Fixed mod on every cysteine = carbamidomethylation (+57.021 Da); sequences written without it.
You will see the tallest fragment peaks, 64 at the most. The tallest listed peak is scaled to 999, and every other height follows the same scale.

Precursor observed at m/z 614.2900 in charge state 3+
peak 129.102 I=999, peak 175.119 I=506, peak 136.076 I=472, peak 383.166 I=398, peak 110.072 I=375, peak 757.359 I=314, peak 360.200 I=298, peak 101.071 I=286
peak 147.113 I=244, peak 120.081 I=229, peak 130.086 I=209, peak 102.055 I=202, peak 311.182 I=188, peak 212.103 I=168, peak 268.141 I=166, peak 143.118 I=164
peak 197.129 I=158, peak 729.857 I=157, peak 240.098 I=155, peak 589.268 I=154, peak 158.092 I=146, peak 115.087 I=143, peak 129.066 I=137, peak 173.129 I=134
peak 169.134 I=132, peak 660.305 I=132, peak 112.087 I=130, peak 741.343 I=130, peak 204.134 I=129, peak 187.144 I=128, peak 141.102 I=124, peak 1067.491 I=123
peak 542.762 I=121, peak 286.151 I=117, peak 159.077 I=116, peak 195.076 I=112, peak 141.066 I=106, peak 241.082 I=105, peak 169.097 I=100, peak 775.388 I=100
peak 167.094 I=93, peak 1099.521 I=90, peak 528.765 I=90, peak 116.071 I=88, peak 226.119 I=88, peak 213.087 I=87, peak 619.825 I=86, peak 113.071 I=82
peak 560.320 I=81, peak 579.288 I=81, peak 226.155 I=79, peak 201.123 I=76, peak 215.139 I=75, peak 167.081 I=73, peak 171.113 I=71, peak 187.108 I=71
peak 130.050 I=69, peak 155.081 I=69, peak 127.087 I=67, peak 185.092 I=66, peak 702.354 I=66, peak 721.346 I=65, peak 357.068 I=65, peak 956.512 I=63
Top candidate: [-17.0265]-QRDPVGRYEPAGGDANR 90%
Mods: cyclisation to pyroglutamate on the N-terminus
Formula: C76H117N27O27
Calculated mass: 1839.8612 Da
Share of listed intensity explained: 41%
Cleavages seen: 8 of 16
Protein match: Latent-transforming growth factor beta-binding protein 2 (LTBP2, Q14767)
Residues: 36-52
Measured neutral mass: 1839.848 Da
Fragment annotation:
y1 175.119
immonium Y 136.076
b3 383.166
y8 757.359
y3 360.200
immonium Q 101.071
immonium E 102.055
b2 268.141
y14^2 729.857
y6 589.268
y1-NH3 158.092
y7 660.305
immonium R-NH3 112.087
b14^2 741.343
b9-NH3 1067.491
b9^2 542.762
b7-NH3 775.388
PAG internal 226.119
b5 579.288
PVGRYE internal 702.354
y14-NH3^2 721.346

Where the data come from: Sample species: Homo sapiens. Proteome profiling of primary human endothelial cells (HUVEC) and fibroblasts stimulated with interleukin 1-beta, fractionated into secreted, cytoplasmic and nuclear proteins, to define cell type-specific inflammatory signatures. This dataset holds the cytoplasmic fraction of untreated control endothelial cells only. The sample: strain: HUVEC (primary human umbilical vein endothelial cells); material: endothelial cells; extract: cytoplasmic protein fraction; treatment: untreated control; method: Q Exactive, data-dependent acquisition, label-free. Frag. method: HCD.